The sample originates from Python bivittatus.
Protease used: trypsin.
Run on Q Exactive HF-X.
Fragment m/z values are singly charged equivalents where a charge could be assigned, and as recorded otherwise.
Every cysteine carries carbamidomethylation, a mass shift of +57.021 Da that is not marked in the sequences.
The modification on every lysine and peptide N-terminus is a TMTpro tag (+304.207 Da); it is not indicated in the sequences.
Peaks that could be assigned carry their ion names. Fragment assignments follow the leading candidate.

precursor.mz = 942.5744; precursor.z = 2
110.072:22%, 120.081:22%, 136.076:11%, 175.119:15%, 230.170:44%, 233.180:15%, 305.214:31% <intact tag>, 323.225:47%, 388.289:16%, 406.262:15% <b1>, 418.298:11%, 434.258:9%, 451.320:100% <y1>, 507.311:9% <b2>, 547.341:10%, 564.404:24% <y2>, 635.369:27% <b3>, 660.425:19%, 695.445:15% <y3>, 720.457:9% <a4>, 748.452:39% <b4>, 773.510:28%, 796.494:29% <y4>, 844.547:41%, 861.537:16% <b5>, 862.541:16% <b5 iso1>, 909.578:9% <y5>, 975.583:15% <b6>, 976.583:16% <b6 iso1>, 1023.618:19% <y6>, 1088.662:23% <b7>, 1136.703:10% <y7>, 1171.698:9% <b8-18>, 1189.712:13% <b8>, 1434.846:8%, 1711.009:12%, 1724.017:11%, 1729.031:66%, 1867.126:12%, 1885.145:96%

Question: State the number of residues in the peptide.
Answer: 11 residues long.

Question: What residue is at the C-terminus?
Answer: K = lysine.

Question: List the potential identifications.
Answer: TTQLINITMIK, 0.99

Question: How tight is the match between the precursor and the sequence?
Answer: Taking 942.5778 as the calculated m/z, the error equals -3.6 ppm.

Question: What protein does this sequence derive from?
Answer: Nuclear mitotic apparatus protein 1 isoform X1 (NUMA1, A0A9F5J818), residues 1736 to 1746.

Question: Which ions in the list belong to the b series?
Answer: b1, b2, b3, b4, b5, b6, b7 and b8.